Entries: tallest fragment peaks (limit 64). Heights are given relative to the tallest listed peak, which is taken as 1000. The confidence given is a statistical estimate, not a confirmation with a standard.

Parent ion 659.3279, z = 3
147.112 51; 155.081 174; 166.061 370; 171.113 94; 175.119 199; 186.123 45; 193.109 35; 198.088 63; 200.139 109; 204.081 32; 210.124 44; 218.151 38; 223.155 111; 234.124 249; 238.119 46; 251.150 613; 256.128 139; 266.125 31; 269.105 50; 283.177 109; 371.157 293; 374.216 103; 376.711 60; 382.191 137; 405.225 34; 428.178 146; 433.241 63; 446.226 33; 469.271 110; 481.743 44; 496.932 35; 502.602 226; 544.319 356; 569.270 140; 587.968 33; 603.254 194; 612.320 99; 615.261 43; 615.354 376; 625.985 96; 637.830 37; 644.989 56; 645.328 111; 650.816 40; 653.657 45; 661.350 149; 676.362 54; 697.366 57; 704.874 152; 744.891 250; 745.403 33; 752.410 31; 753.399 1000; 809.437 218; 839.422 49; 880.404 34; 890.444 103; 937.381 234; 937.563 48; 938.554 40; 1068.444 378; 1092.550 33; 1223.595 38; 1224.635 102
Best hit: [+43.0058]-GPTGDPGKNGDKGHAGLAGAR [99%]
Modifications: carbamylation on the N-terminus
Formula: C80H130N30O29
Monoisotopic mass: 1974.9620 Da
Precursor mass error: -0.1 ppm
Matched intensity: 48%
Backbone bonds with an ion: 14 of 20
Protein: Collagen alpha-2(I) chain (COL1A2, P08123)
Organism: Homo sapiens
Measured neutral mass: 1974.962 Da
Assignments: 753.399 y16++; 615.354 y7; 544.319 y6; 371.157 int(PTGD); 744.891 y16-NH3++; 809.437 y9; 175.119 y1; 704.874 y15++; 569.270 int(PGKNGD); 256.128 int(PTG); 469.271 y10++; 283.177 int(PGK); 374.216 y4; 612.320 y13++; 625.985 y20+++; 198.088 b2; 376.711 y8++; 676.362 y14++; 839.422 y18++; 238.119 int(PTG-H2O); 653.657 p-NH3+++; 405.225 y9++; 1092.550 y12-NH3; 266.125 int(GHA); 752.410 y8

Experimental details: Sample from Homo sapiens. Cleaved with trypsin. Fragmentation technique: HCD.